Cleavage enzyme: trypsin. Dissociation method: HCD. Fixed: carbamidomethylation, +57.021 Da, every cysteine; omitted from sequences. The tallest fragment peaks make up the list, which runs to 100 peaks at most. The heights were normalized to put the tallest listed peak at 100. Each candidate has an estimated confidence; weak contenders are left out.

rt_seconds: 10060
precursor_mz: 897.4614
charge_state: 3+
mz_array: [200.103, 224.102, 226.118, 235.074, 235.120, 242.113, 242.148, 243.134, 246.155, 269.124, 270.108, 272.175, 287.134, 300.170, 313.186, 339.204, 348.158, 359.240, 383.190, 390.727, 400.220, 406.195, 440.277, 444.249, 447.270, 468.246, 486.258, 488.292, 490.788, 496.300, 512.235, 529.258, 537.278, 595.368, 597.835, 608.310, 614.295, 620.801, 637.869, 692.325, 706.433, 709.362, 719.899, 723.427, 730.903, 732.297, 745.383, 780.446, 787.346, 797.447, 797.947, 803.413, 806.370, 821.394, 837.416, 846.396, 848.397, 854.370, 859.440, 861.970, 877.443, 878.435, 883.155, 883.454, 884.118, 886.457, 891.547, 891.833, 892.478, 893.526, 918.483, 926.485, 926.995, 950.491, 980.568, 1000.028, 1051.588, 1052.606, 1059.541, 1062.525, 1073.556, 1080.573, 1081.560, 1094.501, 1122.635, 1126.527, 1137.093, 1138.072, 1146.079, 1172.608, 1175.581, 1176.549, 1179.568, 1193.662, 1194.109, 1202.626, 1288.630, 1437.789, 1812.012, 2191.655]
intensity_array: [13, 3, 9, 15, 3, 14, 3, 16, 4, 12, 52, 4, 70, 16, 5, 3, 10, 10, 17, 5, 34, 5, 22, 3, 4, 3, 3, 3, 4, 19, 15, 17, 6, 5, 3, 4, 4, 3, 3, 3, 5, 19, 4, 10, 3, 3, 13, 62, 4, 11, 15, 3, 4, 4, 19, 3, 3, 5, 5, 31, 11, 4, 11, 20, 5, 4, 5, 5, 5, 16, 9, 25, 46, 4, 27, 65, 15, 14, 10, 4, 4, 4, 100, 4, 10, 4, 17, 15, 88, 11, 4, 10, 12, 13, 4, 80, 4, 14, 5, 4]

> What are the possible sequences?
(+43.01)-DKLEYFEERPFAAASIGQVHLAR
How sure: 95%
Other contenders: none in contention

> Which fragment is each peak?
y2 246.155, y3 359.240, y4 496.300, y5 595.368, y6 723.427, y7 780.446, y7(2+) 390.727, y8 893.526, y8(2+) 447.270, y9 980.568, y9(2+) 490.788, y10 1051.588, y11 1122.635, y12 1193.662, y14 1437.789, y15(2+) 797.447, y16(2+) 861.970, y17(2+) 926.485, y18(2+) 1000.028, y19(2+) 1081.560, y20(2+) 1146.079, y21(2+) 1202.626, b2 287.134, b3 400.220, b4 529.258, b5 692.325, y20-H2O(2+) 1137.093, y21-NH3(2+) 1194.109, b2-H2O 269.124, b2-NH3 270.108, b3-NH3 383.190, b4-NH3 512.235, b6-H2O 821.394, LE internal 243.134, LEY internal 406.195, y15(2+)+i 797.947, y17(2+)+i 926.995

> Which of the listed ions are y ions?
y2, y3, y4, y5, y6, y7, y8, y9, y10, y11, y12, y14, y15, y16, y17, y18, y19, y20 and y21.